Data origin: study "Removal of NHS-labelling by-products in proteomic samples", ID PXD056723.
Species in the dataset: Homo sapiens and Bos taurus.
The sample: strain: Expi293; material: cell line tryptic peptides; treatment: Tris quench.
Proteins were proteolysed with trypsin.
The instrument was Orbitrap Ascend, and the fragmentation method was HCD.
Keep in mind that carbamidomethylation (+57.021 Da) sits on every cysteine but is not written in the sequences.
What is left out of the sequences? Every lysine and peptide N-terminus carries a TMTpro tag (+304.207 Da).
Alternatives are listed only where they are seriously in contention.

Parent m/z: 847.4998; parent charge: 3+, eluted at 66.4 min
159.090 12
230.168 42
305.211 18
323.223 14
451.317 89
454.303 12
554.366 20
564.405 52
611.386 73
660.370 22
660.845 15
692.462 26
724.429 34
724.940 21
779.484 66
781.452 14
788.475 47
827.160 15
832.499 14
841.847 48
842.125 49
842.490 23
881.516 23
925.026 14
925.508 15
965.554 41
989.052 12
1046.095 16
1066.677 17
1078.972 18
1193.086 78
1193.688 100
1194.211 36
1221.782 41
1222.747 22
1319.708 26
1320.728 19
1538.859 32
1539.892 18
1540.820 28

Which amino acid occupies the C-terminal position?
Lysine, K.

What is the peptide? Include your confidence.
1. KGISLNPEQWSQLK: confident, 99%

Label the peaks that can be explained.
451.317 = y1 | 611.386 = b6^2 | 779.484 = y4 | 564.405 = y2 | 788.475 = b9^2 | 1221.782 = b6 | 724.429 = b8^2 | 692.462 = y3 | 1319.708 = y8 | 881.516 = b10^2 | 660.370 = y8^2 | 554.366 = b5^2 | 925.026 = b11^2 | 989.052 = b12^2 | 159.090 = immonium W

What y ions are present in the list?
y1, y2, y3, y4 and y8.

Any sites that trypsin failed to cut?
1, after K1.

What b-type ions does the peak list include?
b5, b6, b8, b9, b10, b11 and b12.

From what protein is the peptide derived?
Activated RNA polymerase II transcriptional coactivator p15 (SUB1, P53999, Homo sapiens), residues 101 to 114; number of other genes with the same peptide: 1.